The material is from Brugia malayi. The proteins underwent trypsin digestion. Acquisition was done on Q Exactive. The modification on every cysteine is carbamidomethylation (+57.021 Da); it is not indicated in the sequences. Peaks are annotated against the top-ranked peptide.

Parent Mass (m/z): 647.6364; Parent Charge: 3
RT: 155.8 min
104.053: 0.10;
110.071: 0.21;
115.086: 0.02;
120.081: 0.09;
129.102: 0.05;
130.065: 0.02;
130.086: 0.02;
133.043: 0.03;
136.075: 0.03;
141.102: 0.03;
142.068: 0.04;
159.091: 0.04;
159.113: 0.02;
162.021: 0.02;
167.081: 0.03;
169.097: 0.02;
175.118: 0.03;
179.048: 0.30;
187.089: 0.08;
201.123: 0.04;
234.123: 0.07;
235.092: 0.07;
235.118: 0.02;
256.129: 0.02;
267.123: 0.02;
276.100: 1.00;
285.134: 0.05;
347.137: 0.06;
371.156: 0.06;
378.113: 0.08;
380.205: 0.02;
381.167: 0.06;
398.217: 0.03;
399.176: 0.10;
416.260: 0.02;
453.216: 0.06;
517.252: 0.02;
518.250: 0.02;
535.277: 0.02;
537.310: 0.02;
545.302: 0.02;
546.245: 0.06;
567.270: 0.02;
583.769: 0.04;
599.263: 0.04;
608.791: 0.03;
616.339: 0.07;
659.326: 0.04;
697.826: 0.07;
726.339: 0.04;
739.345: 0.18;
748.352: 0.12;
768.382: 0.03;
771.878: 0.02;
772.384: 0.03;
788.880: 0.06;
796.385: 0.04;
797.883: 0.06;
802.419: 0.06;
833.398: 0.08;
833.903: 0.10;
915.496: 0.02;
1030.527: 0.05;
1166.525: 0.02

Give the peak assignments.
110.071 -> immonium H | 120.081 -> immonium F | 133.043 -> immonium C(cam) | 141.102 -> internal AP-CO | 169.097 -> internal AP | 179.048 -> y1 | 201.123 -> internal TV | 234.123 -> a2 | 235.118 -> internal HP | 256.129 -> internal PSA | 276.100 -> y2 | 285.134 -> internal FH | 347.137 -> y3 | 371.156 -> internal PSAD | 381.167 -> b3-H2O | 398.217 -> internal HFI | 399.176 -> b3 | 517.252 -> b9-H2O++ | 518.250 -> a4 | 535.277 -> internal HFIH | 546.245 -> b4 | 583.769 -> b10++ | 599.263 -> internal PSADLD | 659.326 -> b5 | 697.826 -> b12++ | 739.345 -> b13-H2O++ | 748.352 -> b13++ | 788.880 -> b14-H2O++ | 796.385 -> b6 | 797.883 -> b14++ | 833.398 -> b15++ | 833.903 -> b15++ isotope | 1166.525 -> b10

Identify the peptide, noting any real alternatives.
- NFHFIHPSADLDTVAPC [near certain, 99%]

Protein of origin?
Multifunctional fusion protein (Bma-alh-6, A0A0J9Y7J2), residues 326 to 342.

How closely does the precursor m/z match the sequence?
Error in ppm: -0.7 (calculated m/z 647.6368).

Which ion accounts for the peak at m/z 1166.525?
What appears at m/z 1166.525 is b10, namely the first 10 residues (NFHFIHPSAD), charge 1+.

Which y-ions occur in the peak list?
y1, y2 and y3.